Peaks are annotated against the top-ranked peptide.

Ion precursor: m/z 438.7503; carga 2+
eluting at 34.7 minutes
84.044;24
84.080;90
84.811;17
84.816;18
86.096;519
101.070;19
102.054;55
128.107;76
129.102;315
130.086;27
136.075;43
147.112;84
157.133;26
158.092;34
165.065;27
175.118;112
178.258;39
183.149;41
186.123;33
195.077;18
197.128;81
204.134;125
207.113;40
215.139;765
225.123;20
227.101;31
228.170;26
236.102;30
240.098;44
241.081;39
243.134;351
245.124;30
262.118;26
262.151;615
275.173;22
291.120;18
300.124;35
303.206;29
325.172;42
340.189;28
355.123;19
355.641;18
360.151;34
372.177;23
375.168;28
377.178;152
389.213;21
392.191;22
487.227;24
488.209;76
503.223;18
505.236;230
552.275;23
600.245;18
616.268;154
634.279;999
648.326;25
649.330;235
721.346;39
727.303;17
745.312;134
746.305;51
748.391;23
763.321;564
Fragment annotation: 147.112 [y1+ +K]; 275.173 [y2+ +Q]; 389.213 [y3+ +N]; 552.275 [y4+ +Y]; 649.330 [y5+ +P]; 325.172 [y5++]; 748.391 [y6+ +V]; 228.170 [b2+ +KV]; 129.102 [y1-H2O+]; 130.086 [y1-NH3+]; 84.044 [immonium Q-NH3]; 84.080 [immonium K-NH3]; 101.070 [immonium Q]; 136.075 [immonium Y]
Peptide: KVPYNQK
Confidence: high
Also possible: none in contention
Molecular formula: C40H65N11O11
Monoisotopic mass: 875.4865 Da
Explained intensity: 14%
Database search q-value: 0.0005
Precursor neutral mass: 875.486 Da

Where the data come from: Recorded for this sample: organism: Saccharomyces cerevisiae. Proteolysis: trypsin. MS2 fragmentation method: HCD.